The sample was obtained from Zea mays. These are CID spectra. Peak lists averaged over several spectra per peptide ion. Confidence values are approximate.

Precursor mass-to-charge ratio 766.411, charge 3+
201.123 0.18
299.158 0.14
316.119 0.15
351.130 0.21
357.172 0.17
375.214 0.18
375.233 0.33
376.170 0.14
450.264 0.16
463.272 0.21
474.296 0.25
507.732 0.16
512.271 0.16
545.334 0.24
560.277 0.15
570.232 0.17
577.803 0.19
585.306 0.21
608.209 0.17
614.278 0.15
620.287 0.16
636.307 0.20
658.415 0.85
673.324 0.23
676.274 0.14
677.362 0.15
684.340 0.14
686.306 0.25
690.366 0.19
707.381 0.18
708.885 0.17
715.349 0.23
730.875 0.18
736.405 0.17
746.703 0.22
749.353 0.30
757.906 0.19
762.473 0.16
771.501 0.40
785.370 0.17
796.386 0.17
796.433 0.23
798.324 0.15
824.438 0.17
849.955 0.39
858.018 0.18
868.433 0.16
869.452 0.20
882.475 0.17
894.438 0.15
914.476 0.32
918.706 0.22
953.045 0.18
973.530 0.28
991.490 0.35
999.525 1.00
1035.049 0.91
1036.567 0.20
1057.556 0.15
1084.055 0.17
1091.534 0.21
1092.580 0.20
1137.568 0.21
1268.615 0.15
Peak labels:
375.233	y3 +SLR
474.296	y4 +V
545.334	y5 +A
658.415	y6 +L
771.501	y7 +L
707.381	y13^2+
849.955	y15^2+ +ER
914.476	y16^2+ +E
999.525	y18^2+ +GL
1035.049	y19^2+ +A
690.366	y19^3+
357.172	b4
1137.568	b11
1268.615	b12 +M
868.433	b16-17^2+
201.123	a2
ID: DIAGLEERPGVMEELLAVSLR (very high, 99%)
Formula: C99H169N27O33S